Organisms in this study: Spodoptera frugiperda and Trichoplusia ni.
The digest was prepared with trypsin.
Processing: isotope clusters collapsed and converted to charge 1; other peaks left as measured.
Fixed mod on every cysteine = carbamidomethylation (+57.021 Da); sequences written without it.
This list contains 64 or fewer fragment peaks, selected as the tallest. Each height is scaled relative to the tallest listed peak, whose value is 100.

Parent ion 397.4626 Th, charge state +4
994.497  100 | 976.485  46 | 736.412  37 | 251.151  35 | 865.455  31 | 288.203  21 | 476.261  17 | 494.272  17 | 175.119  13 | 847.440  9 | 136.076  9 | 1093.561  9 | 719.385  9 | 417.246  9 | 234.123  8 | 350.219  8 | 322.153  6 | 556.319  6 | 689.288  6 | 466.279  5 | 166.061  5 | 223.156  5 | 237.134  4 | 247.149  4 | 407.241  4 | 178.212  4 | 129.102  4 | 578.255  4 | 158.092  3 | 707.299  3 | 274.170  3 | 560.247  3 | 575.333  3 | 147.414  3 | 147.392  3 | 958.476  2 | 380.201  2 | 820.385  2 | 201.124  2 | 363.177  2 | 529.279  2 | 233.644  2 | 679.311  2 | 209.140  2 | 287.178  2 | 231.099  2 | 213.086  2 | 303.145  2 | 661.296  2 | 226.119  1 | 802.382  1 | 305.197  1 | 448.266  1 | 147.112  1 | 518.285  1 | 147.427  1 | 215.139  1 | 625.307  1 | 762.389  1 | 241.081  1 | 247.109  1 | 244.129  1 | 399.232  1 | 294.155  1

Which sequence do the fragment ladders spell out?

The precursor m/z of 397.4626 at charge 4+ translates to a neutral mass of 1585.821 Da.

Start at 19.018 (water plus a proton) and follow the y series from the C-terminus:
y1 175.119: +156.101 = R
y2 288.203: +113.084 = L/I
y3 417.246: +129.043 = E
y5 736.412: +319.166 = maybe R + Y; order not shown
y6 865.455: +129.043 = E
y7 994.497: +129.042 = E
y8 1093.561: +99.064 = V
Beyond the last y ion, up to the whole peptide (MH+): 493.27 = unidentified residues

With a proton (1.007) as the starting point, the b ladder from the N-terminus reads:
b2 251.151: +250.144 = maybe H + L/I; order not shown
b3 350.219: +99.068 = V
b4 407.241: +57.022 = G
b5 494.272: +87.031 = S

Result: [gap 250.144]VGSVEE[gap 319.166]ELR, incomplete where a mass is shown. Mass does not tell L from I, so L stands for either.

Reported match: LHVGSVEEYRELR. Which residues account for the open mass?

- LH: calculated 250.143, observed 250.144
- YR: calculated 319.164, observed 319.166
Its calculated mass is 1585.821 Da, and the precursor gives 1585.821.

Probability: 0.99
Fragment assignments:
- 175.119: y1
- 288.203: y2
- 417.246: y3
- 287.178: y4 2+
- 736.412: y5
- 865.455: y6
- 994.497: y7
- 1093.561: y8
- 251.151: b2
- 350.219: b3
- 407.241: b4
- 494.272: b5
- 158.092: y1-NH3
- 399.232: y3-H2O
- 556.319: y4-NH3
- 719.385: y5-NH3
- 847.440: y6-H2O
- 976.485: y7-H2O
- 476.261: b5-H2O
- 575.333: b6-H2O
- 223.156: a2
- 466.279: a5
- 209.140: int. HV-CO
- 226.119: int. VGS-H2O
- 237.134: int. HV
- 244.129: int. VGS
- 294.155: int. HVG
- 578.255: int. EEYR
- 136.076: Y immonium